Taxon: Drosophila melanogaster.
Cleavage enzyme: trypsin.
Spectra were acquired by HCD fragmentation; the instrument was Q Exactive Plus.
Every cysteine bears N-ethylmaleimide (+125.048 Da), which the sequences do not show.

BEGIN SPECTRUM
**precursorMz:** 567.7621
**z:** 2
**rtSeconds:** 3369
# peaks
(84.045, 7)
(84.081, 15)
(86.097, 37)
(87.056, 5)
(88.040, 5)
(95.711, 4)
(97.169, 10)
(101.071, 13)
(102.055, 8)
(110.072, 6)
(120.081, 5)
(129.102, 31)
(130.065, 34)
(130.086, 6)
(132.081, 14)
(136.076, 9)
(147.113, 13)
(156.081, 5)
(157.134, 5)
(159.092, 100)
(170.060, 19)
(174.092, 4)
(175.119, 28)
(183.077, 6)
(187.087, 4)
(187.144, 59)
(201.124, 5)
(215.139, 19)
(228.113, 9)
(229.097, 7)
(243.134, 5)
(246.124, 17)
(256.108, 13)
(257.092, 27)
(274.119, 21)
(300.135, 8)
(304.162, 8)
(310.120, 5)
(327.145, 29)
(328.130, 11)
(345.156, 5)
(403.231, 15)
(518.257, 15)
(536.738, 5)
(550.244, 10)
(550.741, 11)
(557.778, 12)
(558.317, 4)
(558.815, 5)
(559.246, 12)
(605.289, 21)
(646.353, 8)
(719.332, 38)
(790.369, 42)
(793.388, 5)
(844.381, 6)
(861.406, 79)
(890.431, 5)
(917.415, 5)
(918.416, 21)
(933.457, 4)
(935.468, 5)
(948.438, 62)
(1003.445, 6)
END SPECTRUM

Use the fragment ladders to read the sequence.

Precursor m/z 567.7621, charge 2+, neutral mass 1133.510 Da.

The y series is read from the C-terminus and starts from water plus a proton (19.018):
y1 175.119: +156.101 = R
y2 304.162: +129.043 = E
y3 403.231: +99.069 = V
y4 518.257: +115.026 = D
y5 605.289: +87.032 = S
y6 719.332: +114.043 = N
y7 790.369: +71.037 = A
y8 861.406: +71.037 = A
y9 948.438: +87.032 = S
Interval from the last y ion to the full peptide (MH+): 186.08 = W

b ions in order from the N-terminus, measured from a proton (1.007):
b2 274.119: +273.112 = possibly S + W
b3 345.156: +71.037 = A

The matched peptide reads WSAANSDVER and has a calculated mass of 1133.510 Da.

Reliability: firm, 99%
Peaks accounted for:
ion	m/z
Imm-E-H2O	84.045
Imm-N	87.056
Imm-D	88.040
Imm-E	102.055
Imm-W	159.092
y1+	175.119
a2+	246.124
b2-H2O+	256.108
b2+	274.119
y2+	304.162
b3-H2O+	327.145
b3+	345.156
y3+	403.231
y4+	518.257
prec-NH3++	559.246
y5+	605.289
y6+	719.332
y7+	790.369
y8-NH3+	844.381
y8+	861.406
y9+	948.438